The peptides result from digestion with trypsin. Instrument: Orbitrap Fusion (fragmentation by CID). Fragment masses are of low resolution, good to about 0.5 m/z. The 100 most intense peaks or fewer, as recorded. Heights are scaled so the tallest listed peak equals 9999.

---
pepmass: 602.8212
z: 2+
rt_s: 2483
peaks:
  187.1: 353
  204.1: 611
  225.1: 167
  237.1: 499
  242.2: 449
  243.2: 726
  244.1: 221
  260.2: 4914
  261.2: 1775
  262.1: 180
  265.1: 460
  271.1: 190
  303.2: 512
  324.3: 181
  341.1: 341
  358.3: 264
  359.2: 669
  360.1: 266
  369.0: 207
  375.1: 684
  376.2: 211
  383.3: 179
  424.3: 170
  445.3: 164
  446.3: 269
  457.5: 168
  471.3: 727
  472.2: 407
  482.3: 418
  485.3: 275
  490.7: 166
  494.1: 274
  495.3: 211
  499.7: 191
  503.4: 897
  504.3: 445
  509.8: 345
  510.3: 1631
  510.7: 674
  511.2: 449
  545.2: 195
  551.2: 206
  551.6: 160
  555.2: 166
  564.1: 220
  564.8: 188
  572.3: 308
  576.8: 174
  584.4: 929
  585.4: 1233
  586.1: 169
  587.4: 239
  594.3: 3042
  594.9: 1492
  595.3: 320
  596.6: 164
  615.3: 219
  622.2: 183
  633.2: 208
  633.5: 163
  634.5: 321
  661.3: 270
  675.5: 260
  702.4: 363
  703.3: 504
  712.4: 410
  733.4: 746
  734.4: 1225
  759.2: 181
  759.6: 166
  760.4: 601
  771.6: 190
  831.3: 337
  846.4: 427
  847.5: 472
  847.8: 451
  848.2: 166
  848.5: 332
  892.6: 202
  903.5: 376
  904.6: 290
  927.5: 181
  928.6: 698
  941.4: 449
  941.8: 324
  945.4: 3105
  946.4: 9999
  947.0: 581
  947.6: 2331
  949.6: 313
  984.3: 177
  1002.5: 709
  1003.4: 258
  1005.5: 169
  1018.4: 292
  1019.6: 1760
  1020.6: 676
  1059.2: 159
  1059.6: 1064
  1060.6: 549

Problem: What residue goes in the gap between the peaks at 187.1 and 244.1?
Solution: A gap of 57.0 fits glycine (G), residue mass 57.0.

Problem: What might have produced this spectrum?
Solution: {"SVGDLTEKDLK": 0.99}

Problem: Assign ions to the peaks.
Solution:
187.1,b2
242.2,y2-H2O
243.2,y2-NH3
244.1,b3
260.2,y2
341.1,b4-H2O
359.2,b4
375.1,y3
376.2,y3+i
485.3,y4-H2O
503.4,y4
615.3,y5-NH3
702.4,b7
733.4,y6
846.4,y7
945.4,b9
1018.4,y9

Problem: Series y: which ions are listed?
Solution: y2, y3, y4, y6, y7 and y9.

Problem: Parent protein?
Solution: Phosphoglycerate kinase (AB1Y20_022475, A0AB34JJ34), residues 89 to 99.